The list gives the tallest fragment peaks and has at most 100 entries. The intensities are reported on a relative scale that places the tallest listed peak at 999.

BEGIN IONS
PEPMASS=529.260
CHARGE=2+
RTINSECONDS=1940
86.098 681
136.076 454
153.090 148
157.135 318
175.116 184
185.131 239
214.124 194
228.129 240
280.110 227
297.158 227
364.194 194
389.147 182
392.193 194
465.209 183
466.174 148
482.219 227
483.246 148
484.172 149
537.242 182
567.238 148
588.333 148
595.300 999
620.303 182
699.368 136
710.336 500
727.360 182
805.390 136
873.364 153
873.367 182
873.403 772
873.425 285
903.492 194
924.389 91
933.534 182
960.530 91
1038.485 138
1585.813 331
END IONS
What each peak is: no ion series assigned
Top candidate: unknown

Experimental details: The sample comes from Schistosoma haematobium. Proteins were subjected to digestion with trypsin. Mass spectrometer: TripleTOF 5600.